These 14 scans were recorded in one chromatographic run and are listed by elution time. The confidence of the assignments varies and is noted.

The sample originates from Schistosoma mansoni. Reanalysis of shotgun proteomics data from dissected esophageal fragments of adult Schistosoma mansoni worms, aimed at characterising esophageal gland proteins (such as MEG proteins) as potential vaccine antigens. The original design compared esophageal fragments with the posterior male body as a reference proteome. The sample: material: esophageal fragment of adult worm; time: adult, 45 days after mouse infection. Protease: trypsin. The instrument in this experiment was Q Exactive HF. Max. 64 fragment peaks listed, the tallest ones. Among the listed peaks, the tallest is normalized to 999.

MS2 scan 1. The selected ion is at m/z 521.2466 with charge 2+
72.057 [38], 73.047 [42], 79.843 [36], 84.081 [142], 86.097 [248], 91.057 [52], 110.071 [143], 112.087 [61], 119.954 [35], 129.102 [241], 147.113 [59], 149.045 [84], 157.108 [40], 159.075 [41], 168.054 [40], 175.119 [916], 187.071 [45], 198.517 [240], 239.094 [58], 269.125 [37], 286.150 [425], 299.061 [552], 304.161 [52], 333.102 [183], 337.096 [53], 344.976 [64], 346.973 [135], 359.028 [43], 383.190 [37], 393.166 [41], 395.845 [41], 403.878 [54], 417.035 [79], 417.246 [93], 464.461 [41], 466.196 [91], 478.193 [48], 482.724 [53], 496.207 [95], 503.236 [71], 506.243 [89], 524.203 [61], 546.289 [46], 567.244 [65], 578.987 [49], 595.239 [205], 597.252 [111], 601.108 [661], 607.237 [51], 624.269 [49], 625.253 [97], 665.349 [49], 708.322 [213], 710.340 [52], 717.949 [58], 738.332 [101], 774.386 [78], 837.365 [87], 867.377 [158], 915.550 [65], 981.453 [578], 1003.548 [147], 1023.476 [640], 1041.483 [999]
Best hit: no confident match

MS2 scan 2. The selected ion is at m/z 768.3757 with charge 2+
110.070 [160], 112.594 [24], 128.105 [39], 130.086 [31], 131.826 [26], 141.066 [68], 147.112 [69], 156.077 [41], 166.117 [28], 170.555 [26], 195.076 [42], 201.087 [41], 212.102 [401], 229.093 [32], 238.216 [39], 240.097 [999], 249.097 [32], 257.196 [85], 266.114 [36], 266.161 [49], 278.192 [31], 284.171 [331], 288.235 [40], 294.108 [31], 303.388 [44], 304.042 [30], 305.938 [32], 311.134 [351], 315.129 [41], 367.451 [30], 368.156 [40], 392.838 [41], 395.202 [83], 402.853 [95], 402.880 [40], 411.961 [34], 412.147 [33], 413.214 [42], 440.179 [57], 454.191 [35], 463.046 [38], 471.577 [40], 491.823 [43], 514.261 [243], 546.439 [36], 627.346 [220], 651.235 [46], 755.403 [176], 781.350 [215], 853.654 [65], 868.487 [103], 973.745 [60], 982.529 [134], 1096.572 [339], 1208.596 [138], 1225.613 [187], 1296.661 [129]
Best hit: unassigned

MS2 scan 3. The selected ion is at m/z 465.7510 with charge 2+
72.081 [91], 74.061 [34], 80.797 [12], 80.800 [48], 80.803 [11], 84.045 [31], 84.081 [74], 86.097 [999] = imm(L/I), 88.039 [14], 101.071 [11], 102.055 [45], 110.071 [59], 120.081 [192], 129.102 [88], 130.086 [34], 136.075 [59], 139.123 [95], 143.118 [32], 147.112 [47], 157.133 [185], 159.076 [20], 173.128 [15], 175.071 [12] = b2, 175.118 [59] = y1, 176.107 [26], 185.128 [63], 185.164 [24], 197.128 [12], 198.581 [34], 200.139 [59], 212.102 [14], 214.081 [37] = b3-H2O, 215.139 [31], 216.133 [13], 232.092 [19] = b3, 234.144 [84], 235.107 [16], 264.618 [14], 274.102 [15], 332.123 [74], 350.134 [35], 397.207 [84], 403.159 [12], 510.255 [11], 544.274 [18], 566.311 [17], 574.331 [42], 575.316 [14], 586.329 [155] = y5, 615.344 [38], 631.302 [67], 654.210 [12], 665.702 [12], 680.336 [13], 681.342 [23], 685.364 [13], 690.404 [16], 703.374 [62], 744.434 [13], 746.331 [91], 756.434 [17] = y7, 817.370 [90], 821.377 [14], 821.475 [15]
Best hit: SSGLPNLSR (confidence 0.25)
Apparently also in the isolation window: LADSFYSK/2 at m/z 465.73, with y1 147.112, b2 185.128, y2 234.144, y3 397.207, y4 544.274, y6 746.331, y7 817.370

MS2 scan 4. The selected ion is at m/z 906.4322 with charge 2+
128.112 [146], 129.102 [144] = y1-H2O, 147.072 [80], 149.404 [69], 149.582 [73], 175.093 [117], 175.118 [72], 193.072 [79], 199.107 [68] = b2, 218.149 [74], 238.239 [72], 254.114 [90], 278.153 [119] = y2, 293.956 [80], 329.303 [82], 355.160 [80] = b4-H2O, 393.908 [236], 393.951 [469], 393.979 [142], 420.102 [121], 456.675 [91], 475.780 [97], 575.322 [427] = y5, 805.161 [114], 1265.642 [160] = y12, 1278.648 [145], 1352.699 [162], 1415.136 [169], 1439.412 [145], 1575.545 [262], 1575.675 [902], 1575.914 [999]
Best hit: TPSSSSSTSSTINPSIMK (confidence 0.90)
PTMs: none
Molecular formula: C73H126N20O31S
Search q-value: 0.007

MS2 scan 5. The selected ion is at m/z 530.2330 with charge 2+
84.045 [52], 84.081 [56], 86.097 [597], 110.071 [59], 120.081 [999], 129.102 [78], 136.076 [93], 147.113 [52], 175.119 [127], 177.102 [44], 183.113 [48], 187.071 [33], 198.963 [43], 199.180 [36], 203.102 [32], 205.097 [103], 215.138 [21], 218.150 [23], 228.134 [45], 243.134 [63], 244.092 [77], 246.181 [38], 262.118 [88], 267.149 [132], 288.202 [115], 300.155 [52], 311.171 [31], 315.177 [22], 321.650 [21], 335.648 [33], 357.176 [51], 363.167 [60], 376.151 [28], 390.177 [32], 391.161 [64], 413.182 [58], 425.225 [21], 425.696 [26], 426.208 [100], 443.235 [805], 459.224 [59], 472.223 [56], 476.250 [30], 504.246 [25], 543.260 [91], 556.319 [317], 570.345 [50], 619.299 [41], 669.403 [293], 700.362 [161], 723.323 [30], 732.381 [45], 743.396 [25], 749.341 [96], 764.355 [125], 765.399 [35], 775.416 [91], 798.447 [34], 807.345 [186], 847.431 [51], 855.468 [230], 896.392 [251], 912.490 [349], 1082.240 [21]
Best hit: no reliable match
Several fragments fit a peptide of similar m/z: FGGELIPNGR/2 at m/z 530.28, with y1 175.119, b2 205.097, b3 262.118, b4 391.161, y4 443.235, b5 504.246, y5 556.319, y6 669.403, y7 798.447, y8 855.468, y9 912.490

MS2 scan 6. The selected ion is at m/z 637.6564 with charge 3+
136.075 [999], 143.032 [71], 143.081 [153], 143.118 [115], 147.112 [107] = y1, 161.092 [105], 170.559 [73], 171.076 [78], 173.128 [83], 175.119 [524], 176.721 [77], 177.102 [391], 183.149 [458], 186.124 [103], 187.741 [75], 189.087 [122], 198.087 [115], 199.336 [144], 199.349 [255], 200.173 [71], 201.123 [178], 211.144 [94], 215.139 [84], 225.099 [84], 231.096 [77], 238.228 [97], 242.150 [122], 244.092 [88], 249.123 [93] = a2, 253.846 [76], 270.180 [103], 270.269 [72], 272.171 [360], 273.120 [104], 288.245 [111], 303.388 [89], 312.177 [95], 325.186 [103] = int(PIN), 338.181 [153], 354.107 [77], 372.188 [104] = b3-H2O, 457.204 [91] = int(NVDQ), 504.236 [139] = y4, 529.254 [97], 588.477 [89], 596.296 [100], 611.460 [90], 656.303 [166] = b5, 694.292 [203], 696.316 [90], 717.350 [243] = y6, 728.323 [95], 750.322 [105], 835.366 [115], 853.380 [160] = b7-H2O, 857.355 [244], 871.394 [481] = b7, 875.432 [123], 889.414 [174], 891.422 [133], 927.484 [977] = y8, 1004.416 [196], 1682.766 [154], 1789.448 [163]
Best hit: EFLHENTIPINVDQNK (confidence 0.90)
PTMs: none
Molecular formula: C84H131N23O28
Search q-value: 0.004
Protein: SHSP domain-containing protein (A0A3Q0KMT1)
Protein positions: 414-429

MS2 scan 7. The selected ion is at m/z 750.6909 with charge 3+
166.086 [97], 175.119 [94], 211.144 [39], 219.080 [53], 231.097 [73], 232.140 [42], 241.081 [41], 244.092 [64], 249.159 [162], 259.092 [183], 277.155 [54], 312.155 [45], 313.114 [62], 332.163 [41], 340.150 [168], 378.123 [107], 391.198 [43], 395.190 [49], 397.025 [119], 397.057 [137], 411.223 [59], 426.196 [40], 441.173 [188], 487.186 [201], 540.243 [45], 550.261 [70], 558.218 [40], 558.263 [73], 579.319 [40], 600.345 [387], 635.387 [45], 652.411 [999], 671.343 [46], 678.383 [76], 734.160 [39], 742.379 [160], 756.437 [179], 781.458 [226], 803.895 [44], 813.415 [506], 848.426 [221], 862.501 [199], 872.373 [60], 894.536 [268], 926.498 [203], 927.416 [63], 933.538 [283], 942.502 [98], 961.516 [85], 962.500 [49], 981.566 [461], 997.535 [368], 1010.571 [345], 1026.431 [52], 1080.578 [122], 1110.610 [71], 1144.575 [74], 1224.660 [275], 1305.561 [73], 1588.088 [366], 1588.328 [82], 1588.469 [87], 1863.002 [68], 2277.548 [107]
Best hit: unknown
Several fragments fit a peptide of similar m/z: IYNESIEPPILGR/2 at m/z 750.91, with y1 175.119, y2 232.140, b2 277.155, b3 391.198, y6 652.411, y7 781.458, y8 894.536, y9 981.566, y10 1110.610, y11 1224.660

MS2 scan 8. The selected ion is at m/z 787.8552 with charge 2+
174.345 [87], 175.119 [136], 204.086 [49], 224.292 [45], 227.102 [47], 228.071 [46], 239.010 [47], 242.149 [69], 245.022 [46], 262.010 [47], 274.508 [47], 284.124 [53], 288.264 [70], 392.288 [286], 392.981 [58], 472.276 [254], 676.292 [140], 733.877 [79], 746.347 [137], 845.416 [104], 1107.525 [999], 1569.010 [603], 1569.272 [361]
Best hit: no peptide assigned

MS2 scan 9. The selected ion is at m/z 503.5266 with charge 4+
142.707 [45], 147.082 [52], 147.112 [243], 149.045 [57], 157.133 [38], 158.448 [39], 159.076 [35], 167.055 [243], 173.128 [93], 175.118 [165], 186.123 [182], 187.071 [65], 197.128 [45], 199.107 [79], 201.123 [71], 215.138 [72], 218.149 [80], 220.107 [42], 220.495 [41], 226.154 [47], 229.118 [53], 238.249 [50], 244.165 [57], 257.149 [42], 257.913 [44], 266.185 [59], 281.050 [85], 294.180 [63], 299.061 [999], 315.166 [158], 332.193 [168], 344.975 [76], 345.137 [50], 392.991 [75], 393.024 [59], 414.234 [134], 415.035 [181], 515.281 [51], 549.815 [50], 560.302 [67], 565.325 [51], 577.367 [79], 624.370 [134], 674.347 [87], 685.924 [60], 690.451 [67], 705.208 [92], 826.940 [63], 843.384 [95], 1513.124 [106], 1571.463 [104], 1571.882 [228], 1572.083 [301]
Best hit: no reliable match

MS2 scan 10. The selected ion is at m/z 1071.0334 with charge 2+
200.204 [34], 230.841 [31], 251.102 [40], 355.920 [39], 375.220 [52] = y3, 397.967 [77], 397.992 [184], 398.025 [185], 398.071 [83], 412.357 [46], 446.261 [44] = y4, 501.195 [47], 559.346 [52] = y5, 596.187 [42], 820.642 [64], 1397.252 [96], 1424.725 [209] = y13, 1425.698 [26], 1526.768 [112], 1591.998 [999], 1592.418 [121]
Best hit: TENGTLTSTDYTQAVIALDK (confidence 0.60)

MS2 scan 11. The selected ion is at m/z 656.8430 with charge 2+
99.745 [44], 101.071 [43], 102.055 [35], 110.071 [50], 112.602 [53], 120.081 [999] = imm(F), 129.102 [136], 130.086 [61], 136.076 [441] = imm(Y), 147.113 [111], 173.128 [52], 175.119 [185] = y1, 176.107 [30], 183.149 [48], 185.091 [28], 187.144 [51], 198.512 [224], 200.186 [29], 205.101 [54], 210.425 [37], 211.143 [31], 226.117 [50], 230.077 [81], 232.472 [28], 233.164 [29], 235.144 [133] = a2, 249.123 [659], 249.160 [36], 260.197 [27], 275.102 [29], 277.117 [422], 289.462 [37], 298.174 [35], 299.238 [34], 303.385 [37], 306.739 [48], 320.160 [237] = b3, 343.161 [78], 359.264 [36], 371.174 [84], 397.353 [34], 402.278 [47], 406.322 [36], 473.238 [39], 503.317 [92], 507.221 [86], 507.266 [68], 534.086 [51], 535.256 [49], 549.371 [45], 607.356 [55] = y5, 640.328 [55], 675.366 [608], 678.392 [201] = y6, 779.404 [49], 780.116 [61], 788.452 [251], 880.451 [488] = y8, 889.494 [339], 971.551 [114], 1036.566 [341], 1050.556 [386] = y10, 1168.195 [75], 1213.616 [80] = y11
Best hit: VYGISDAATFLR (confidence 0.75)

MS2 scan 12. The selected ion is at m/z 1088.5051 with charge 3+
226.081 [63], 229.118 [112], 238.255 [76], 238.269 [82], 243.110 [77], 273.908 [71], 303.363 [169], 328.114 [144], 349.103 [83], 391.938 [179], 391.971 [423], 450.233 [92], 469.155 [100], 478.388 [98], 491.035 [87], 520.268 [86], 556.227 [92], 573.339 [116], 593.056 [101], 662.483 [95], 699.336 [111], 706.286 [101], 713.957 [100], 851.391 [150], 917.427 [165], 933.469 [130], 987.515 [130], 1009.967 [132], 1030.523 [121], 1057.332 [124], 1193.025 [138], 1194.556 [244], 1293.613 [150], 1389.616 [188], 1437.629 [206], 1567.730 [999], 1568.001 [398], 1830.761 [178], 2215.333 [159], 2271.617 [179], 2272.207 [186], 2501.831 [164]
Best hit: unassigned

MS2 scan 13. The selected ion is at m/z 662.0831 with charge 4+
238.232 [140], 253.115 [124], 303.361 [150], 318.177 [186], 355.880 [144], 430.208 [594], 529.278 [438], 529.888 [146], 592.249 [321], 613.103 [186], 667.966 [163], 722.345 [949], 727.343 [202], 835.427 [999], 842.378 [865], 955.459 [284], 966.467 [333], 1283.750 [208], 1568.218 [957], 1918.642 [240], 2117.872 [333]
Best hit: unidentified

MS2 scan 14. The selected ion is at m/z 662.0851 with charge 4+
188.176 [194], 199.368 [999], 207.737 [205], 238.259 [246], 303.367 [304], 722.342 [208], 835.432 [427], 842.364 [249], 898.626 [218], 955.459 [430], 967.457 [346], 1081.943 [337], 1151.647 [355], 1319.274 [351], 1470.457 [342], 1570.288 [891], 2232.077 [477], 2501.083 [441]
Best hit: unidentified